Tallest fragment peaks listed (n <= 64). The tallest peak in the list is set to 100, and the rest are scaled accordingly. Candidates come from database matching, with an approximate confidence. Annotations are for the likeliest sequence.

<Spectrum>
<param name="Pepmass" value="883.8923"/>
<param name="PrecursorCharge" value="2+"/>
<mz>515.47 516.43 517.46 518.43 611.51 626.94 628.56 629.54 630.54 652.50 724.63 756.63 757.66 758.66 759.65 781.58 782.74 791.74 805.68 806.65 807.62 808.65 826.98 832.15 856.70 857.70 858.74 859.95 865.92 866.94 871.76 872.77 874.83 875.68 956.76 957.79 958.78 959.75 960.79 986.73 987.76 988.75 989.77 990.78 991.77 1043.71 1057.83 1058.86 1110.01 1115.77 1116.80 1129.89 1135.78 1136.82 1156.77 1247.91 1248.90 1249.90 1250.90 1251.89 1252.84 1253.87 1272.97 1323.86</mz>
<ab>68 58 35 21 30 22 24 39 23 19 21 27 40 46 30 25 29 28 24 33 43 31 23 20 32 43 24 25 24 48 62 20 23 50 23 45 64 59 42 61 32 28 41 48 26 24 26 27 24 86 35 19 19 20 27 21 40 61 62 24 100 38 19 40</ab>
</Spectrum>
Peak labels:
- y4, 611.51
- y5 +I, 724.63
- y6 +F, 871.76
- y7 +D, 986.73
- y8 +E, 1115.77
- y9 +H, 1252.84
- y9²⁺, 626.94
- y10 +A, 1323.86
- y12²⁺ +EE, 791.74
- b5, 515.47
- b6 +H, 652.50
- b7 +E, 781.58
- b9 +DF, 1043.71
- b10 +I, 1156.77
- y6 isotope, 872.77
- y7 isotope, 987.76
- y8 isotope, 1116.80
- y9 isotope, 1253.87
Assignment: NAEEAHEDFIAW[Dioxidation]FR, 85%
Mods: dioxidation on W12; Molecular formula: C79H107N21O26; Calculated mass: 1765.7696 Da; Measured neutral mass: 1765.770 Da; Order not shown by the fragments: N1-A2, A11-R14

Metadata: Material from Selaginella moellendorffii was analysed. Recorded for this sample: run type: fraction series; material: green tissue; extract: native protein extract, size exclusion chromatography; fraction: SEC fraction 26. Peptides were generated by digestion with trypsin. Recorded on Orbitrap Fusion Lumos. MS2 resolution: low (0.5 m/z tolerance).